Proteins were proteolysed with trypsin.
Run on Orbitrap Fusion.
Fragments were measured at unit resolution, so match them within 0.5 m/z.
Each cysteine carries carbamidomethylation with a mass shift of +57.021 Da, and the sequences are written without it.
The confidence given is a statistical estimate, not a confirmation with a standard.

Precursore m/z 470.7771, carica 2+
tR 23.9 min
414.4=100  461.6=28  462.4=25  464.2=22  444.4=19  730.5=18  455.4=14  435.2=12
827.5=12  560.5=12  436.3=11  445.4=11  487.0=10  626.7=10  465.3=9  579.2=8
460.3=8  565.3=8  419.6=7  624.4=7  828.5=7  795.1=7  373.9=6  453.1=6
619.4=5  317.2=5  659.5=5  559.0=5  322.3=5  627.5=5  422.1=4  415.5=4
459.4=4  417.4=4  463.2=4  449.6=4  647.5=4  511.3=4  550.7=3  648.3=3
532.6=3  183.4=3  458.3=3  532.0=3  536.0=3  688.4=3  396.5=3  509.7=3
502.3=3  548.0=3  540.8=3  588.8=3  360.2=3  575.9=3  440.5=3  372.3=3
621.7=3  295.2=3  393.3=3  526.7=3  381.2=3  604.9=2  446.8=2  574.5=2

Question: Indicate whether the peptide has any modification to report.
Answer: None to report.

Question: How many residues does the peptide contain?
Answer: Residue count: 9.

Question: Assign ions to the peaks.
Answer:
y3 +AVK: 317.2
y5 +QD: 560.5
y6 +V: 659.5
y7 +A: 730.5
y8 +P: 827.5
y8^2: 414.4
b4: 381.2
b6 +QD: 624.4
y8 M+1: 828.5

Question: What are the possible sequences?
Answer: IPAVQDAVK, 0.99

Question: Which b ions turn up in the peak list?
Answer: b4 and b6.